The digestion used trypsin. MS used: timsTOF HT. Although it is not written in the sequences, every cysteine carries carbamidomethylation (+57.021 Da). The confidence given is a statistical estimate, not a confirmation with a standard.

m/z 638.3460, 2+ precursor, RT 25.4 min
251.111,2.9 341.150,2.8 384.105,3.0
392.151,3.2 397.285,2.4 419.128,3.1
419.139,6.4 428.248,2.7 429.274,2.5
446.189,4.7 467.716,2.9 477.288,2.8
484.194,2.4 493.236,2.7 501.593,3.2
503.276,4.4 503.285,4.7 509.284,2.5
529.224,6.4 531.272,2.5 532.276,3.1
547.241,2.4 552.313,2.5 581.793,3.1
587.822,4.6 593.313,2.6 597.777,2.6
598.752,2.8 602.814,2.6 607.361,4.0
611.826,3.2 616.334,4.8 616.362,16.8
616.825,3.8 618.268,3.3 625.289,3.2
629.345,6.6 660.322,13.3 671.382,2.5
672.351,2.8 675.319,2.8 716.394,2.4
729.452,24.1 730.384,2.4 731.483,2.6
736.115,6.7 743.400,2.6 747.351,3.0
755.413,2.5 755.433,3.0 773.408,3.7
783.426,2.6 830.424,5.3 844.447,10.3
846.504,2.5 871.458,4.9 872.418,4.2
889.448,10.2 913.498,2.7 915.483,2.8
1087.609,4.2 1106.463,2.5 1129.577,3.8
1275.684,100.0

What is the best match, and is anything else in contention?
TSDN[+0.9840]KIIAVDAK
Certainty: 95%

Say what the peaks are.
397.285  IIAV internal
419.139  b4
429.274  y8²⁺
446.189  SDN[+0.9840]K internal
503.285  y5
529.224  b5-H2O
547.241  b5
587.822  y11²⁺
616.362  y6
629.345  precursor-H2O²⁺
660.322  b6
729.452  y7
773.408  b7
844.447  b8
1087.609  y10
1129.577  b11
1275.684  precursor

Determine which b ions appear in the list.
b4, b5, b6, b7, b8 and b11.